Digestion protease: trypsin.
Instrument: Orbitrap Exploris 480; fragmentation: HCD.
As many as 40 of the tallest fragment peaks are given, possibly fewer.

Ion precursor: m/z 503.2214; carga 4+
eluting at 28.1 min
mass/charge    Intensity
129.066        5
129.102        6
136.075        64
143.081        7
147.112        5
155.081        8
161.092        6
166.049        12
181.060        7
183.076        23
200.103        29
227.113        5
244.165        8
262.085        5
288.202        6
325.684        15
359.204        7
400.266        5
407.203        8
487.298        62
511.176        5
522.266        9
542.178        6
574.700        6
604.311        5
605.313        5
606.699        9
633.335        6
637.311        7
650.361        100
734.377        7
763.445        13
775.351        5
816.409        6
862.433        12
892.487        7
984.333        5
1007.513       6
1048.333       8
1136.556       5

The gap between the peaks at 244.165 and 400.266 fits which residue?
The step is 156.101; arginine (R) has residue mass 156.101 and matches it.

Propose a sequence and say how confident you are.
- AQNM[Oxidation]M[Oxidation]EHEDEIYSRPK (high)

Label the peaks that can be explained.
y(1) = 147.112 | y(2) = 244.165 | y(3) = 400.266 | y(4) = 487.298 | y(5) = 650.361 | y(5)++ = 325.684 | y(6) = 763.445 | y(7) = 892.487 | y(8) = 1007.513 | y(9) = 1136.556 | y(10)++ = 637.311 | y(12)++ = 775.351 | b(2) = 200.103 | y(1)-H2O = 129.102 | y(5)-NH3 = 633.335 | b(2)-NH3 = 183.076 | internal NM[Oxidation] = 262.085 | internal YSR = 407.203 | internal EHED = 511.176 | imm(Y) = 136.075

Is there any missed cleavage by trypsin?
None were missed.

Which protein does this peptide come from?
DEAD-box RNA helicase (Mp_4g21330, A0AAF6BC97), residues 603 to 618; it is shared, with other genes numbering 1.

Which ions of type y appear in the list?
y1, y2, y3, y4, y5, y6, y7, y8, y9, y10 and y12.